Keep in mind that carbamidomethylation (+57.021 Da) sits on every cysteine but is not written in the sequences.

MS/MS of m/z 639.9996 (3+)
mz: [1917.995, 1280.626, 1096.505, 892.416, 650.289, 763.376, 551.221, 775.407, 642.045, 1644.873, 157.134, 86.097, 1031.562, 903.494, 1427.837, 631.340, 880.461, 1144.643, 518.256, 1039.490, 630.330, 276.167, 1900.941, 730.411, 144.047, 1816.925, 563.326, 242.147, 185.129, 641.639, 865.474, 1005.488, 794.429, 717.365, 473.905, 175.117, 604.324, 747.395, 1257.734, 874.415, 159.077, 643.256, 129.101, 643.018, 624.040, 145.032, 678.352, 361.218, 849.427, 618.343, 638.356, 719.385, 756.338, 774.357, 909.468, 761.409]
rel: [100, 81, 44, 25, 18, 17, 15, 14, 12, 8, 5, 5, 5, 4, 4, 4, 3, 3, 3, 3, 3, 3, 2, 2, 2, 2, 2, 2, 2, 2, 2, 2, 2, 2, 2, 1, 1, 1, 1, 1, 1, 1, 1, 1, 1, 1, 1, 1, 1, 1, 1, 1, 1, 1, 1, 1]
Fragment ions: 775.407 = y6, 1644.873 = y14, 86.097 = imm(L/I), 1031.562 = y8, 903.494 = y7, 1427.837 = y12, 880.461 = y15^2+, 1144.643 = y9, 1816.925 = y16, 563.326 = y4, 794.429 = y13^2+, 175.117 = y1, 1257.734 = y10, 159.077 = b2, 643.256 = b7-H2O, 678.352 = y5, 756.338 = b8-H2O, 774.357 = b8
Interpretation: TGDGCGLLIQKPDQFLR
Confidence in the match: 0.90
Modifications: only the fixed ones
Monoisotopic mass: 1916.9778 Da
Cleavages seen: 13 of 16
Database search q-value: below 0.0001
Neutral mass: 1916.977 Da
Stretches of unproven order: G6-L7, Q14-L16
Another precursor seems to contribute: ALGFELVCDTR, charge 2, m/z 640.82; its peaks: 185.129 = b2, 242.147 = b3, 276.167 = y2, 518.256 = b5, 551.221 = y4, 631.340 = b6, 650.289 = y5, 730.411 = b7, 763.376 = y6, 892.416 = y7, 1039.490 = y8, 1096.505 = y9

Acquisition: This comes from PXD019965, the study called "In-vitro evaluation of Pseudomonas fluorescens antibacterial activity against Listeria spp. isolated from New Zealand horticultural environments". The sample material stems from Pseudomonas fluorescens. Sample details: material: cells; medium: BHI broth; time: 24 h growth; extract: whole-cell lysate, tryptic digest. The peptides result from digestion with trypsin. Mass spectrometer: TripleTOF 6600.